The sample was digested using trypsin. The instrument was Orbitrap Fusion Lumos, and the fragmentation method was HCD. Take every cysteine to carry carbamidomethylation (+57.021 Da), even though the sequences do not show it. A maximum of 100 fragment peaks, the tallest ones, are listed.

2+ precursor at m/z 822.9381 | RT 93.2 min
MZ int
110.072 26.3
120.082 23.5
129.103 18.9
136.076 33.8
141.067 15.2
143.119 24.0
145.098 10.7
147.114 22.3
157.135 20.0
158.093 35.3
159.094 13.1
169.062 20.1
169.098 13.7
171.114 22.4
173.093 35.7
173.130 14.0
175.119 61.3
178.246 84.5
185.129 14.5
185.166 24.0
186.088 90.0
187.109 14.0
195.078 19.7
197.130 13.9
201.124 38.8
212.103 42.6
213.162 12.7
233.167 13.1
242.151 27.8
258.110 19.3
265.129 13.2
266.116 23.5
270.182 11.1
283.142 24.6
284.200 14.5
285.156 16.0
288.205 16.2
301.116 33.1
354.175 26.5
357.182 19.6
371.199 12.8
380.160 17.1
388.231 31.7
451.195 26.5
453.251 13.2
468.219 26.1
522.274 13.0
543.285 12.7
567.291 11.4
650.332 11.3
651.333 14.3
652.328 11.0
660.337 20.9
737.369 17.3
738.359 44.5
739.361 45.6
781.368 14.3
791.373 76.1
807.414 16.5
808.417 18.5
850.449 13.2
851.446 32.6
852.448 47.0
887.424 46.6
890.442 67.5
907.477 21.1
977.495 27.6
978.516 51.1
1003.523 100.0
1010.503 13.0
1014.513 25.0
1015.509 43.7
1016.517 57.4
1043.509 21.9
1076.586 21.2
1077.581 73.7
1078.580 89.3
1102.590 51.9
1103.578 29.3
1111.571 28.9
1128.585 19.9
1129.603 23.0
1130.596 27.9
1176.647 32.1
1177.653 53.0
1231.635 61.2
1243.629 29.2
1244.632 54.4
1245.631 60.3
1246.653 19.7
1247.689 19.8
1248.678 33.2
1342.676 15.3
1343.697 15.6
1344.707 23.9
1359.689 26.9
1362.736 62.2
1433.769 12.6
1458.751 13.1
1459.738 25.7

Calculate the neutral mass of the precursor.
Evaluating 2 × (m/z − 1.00728) gives 1643.862 Da.

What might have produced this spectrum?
{"TAIQEVLVMNEELR": 0.99}

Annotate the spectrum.
  145.10 a2
  158.09 y1-NH3
  173.09 b2
  175.12 y1
  288.21 y2
  543.29 b5
  660.34 y5
  791.37 y6
  890.44 y7
  1003.52 y8
  1102.59 y9
  1231.64 y10
  1342.68 y11-NH3
  1359.69 y11

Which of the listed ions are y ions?
y1, y2, y5, y6, y7, y8, y9, y10 and y11.

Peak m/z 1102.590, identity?
The ion at m/z 1102.590 is y9, corresponding to the last 9 residues (VLVMNEELR), charge 1+.

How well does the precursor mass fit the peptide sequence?
The computed m/z is 822.9349; the error is therefore +3.9 ppm.

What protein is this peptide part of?
Type II secretion system protein E (GspE) (Moth_1554, Q2RI76), residues 490 to 503; it is shared, with other genes numbering 1.